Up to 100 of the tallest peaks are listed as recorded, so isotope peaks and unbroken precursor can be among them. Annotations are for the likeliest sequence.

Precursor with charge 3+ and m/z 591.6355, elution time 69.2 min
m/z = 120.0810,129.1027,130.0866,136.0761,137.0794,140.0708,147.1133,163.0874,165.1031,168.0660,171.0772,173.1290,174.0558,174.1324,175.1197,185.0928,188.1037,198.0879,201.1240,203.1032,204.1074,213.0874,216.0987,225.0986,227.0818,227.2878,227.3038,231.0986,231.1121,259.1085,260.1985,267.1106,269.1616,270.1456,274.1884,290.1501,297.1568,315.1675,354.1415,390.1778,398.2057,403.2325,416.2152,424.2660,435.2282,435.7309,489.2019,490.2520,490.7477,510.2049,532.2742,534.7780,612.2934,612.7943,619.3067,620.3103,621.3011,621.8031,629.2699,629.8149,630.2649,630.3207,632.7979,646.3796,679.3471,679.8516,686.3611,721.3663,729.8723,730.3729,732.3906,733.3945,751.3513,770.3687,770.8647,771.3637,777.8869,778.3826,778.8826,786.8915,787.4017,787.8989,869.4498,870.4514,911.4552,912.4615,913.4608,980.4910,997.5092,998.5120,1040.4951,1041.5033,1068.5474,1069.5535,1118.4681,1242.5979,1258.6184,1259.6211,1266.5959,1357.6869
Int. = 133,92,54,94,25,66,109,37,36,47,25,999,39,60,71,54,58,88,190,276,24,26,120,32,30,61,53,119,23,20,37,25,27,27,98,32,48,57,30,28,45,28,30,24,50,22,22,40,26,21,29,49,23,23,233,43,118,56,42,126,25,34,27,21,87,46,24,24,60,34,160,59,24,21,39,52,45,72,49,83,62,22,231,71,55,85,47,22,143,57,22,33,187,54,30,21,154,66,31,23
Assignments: a2 = 173.1290, y5 = 619.3067, y7 = 869.4498, b2 = 201.1240, y9 = 1068.5474, y6 = 732.3906, y10 = 1258.6184, y8 = 997.5092, y10 2+ = 629.8149, internal NT = 216.0987, y10-NH3 2+ = 621.3011, y2 = 274.1884, internal NT-H2O = 198.0879, y11 2+ = 679.3471, y13 2+ = 786.8915, y13-NH3 2+ = 778.3826, y7 M+1 = 870.4514, y1 = 175.1197, y10 M+1 = 1259.6211, a2 M+1 = 174.1324, y12 2+ = 729.8723, y6 M+1 = 733.3945, internal NT-CO = 188.1037, b3 = 315.1675, y8 M+1 = 998.5120, y10-NH3 2+ M+1 = 621.8031, y9 M+1 = 1069.5535, y7 2+ = 435.2282, y9 2+ = 534.7780, y13-NH3 2+ M+1 = 778.8826, b3-H2O = 297.1568, y11 2+ M+1 = 679.8516, b4-H2O = 398.2057, y13-H2O 2+ = 777.8869, y5 M+1 = 620.3103, y8-H2O 2+ = 490.2520, y10 2+ M+1 = 630.3207, y12 2+ M+1 = 730.3729, internal VW[+3.9949] = 290.1501, b4 = 416.2152, y4 = 532.2742, y3 = 403.2325, internal W[+3.9949]AQ = 390.1778, y8-NH3 2+ = 490.7477, y12-NH3 2+ = 721.3663, y11 = 1357.6869, y8-NH3 = 980.4910, y7 2+ M+1 = 435.7309
Shortlist:
1. SLNTVW[+3.9949]AQHLSEEVR - fairly high, 90%
Theoretical neutral mass: 1771.8853 Da; Mass error: -0.4 ppm; Bond coverage: 13 of 14; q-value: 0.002; Order not fixed by the main ion series: S1-L2

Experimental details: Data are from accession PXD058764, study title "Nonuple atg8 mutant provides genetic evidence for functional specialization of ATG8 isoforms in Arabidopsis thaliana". This sample is of Arabidopsis thaliana origin. Experimental condition: strain: Col-0; material: seedlings, 7-day-old; extract: streptavidin pull-down of biotinylated proteins, on-bead trypsin digest. The proteins had been digested by trypsin. Note that the data were acquired on Orbitrap Exploris 480 with HCD fragmentation.